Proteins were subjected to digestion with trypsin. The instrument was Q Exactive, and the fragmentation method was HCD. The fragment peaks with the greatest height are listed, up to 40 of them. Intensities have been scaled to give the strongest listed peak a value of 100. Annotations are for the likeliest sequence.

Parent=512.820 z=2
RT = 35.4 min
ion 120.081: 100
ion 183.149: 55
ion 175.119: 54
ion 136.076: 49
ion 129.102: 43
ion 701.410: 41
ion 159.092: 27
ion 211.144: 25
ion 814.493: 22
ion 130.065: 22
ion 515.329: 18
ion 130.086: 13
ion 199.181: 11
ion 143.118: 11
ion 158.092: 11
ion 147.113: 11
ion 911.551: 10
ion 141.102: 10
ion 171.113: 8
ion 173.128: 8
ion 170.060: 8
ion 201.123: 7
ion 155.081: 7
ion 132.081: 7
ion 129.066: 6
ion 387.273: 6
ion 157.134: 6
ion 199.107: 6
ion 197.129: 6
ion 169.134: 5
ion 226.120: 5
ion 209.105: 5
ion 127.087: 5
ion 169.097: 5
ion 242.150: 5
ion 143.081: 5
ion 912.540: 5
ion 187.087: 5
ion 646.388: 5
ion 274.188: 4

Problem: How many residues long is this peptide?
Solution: 8 residues in total.

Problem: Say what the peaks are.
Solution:
y1	175.119
y2	274.188
y3	387.273
y4	515.329
y5	701.410
y6	814.493
y7	911.551
b2	211.144
y1-NH3	158.092
a2	183.149
int. QL	242.150
imm(W)	159.092

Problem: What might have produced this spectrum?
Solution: LPLWQLVR
Estimated confidence: 99%
Competing matches: -

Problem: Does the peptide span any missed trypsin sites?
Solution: The peptide contains none.

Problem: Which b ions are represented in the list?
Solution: b2.